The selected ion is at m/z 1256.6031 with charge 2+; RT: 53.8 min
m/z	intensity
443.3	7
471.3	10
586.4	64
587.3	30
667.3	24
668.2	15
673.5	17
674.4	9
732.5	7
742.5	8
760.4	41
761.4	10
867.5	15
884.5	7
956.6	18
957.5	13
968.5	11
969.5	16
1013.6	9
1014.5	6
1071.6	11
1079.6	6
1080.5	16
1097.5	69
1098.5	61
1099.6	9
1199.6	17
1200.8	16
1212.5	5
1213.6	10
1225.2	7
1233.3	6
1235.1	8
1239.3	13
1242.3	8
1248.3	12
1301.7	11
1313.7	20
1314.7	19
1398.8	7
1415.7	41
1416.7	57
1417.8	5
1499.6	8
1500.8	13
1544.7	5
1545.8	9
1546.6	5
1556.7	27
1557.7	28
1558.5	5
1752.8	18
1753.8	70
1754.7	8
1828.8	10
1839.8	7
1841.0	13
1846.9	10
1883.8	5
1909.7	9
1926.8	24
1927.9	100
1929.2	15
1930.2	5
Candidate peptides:
- (tmt)-QIDSSPVGGETDETTVSQNYR (near certain)
Formula: C101[13C]4H167N28[15N]O42 | Theoretical neutral mass: 2511.1928 Da | Intensity explained: 60% | Cleavages seen: 12 of 20 | Species: Homo sapiens | Observed mass: 2511.192 Da | Stretches of unproven order: Q1-I2, P6-V7, G9-E10, T15-V16, S17-R21
Labelled peaks: {"y5": 667.3, "y7": 867.5, "y8": 968.5, "y9": 1097.5, "y10": 1212.5, "y11": 1313.7, "y13": 1499.6, "y14": 1556.7, "y16": 1752.8, "y17": 1839.8, "y18": 1926.8, "b2": 471.3, "b3": 586.4, "b4": 673.5, "b5": 760.4, "b7": 956.6, "b8": 1013.6, "b10": 1199.6, "b12": 1415.7, "b13": 1544.7, "y9-18": 1079.6, "y9-17": 1080.5, "b5-18": 742.5, "b12-17": 1398.8, "b16-17": 1828.8, "a2": 443.3, "a5": 732.5, "b3 iso1": 587.3, "b4 iso1": 674.4, "b5 iso1": 761.4, "b7 iso1": 957.5, "b8 iso1": 1014.5, "y9 iso1": 1098.5, "b10 iso1": 1200.8, "y11 iso1": 1314.7, "y14 iso1": 1557.7}

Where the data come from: The biological material was derived from Homo sapiens. Conditions of this sample: fraction: 5. Proteolytic enzyme: trypsin. These are CID spectra acquired on Orbitrap Fusion Lumos. Expect fragment mass errors of up to 0.5 m/z.